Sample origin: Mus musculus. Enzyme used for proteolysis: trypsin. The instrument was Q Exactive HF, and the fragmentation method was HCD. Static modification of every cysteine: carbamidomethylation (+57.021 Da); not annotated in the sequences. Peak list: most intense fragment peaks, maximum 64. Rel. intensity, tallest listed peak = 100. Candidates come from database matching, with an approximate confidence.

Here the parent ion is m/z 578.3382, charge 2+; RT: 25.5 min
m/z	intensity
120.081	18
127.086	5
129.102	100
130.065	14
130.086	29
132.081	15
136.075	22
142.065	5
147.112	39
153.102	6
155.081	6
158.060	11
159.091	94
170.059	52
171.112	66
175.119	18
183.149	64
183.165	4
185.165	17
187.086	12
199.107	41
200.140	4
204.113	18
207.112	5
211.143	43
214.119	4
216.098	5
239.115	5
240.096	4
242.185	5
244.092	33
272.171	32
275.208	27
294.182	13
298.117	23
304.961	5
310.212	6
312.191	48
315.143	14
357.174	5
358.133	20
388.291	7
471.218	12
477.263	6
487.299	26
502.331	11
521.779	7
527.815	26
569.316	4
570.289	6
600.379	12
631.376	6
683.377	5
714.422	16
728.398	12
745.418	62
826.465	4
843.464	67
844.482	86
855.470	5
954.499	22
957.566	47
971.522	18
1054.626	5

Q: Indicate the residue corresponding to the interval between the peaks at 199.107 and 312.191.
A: Observed difference: 113.084. Matching residue: leucine or isoleucine (L/I). Residue mass: 113.084.

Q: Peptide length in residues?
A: 10 amino acid residues.

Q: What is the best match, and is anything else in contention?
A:
* TPLVNENLKK: secure

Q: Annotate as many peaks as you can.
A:
129.10 y(1)-H2O
130.09 y(1)-NH3
147.11 y(1)
171.11 a(2)
199.11 b(2)
275.21 y(2)
294.18 b(3)-H2O
310.21 int PLV
312.19 b(3)
357.17 int ENL
358.13 int NEN
388.29 y(3)
471.22 int NENL
502.33 y(4)
527.82 y(9)²⁺
631.38 y(5)
728.40 y(6)-NH3
745.42 y(6)
844.48 y(7)
957.57 y(8)
1054.63 y(9)

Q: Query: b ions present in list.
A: b2 and b3.